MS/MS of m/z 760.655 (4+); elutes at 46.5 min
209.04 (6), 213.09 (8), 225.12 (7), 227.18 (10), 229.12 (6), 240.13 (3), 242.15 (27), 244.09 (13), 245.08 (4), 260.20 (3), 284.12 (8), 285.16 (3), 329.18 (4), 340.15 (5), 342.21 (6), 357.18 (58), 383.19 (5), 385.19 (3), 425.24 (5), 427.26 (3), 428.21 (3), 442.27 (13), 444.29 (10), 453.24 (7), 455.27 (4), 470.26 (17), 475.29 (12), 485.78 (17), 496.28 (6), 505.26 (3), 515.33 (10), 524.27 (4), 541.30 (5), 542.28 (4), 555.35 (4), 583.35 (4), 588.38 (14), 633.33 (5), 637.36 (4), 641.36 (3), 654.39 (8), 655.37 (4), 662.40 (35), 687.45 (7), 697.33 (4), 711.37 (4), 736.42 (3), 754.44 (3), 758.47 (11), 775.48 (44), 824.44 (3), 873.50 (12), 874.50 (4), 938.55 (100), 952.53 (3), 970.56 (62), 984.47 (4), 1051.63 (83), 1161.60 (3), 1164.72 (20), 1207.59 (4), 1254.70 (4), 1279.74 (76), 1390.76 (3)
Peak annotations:
  260.20 y2
  475.29 y4
  588.38 y5
  687.45 y6
  758.47 y7
  873.50 y8
  970.56 y9
  485.78 y9^2+
  1254.70 y12
  227.18 b2
  427.26 b4
  542.28 b5
  655.37 b6
  754.44 b7
  952.53 y9-H2O
  524.27 b5-H2O
  637.36 b6-H2O
  736.42 b7-H2O
  284.12 internal PDA
  285.16 internal IGN
  329.18 internal LSQ
  383.19 internal PDAV
  442.27 internal LSQL
  496.28 internal PDAVL
Call: LIAEN[+0.9840]LVEDGSTLQMGIGNIPDAVLSQLK
Probability correct: 55%
Not ruled out: LIAENLVEDGSTLQ[+0.9840]MGIGNIPDAVLSQLK, 20%; LIAENLVEDGSTLQMGIGNIPDAVLSQLK selected as M+1, 5%
Protein: Uncharacterized protein (M513_01126, A0A085MKZ7)
Residues: 232-260
Species: Trichuris suis

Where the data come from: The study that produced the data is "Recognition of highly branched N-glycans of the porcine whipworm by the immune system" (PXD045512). Source organism: Trichuris suis. Peptides were generated by digestion with trypsin. The instrument used was Q Exactive.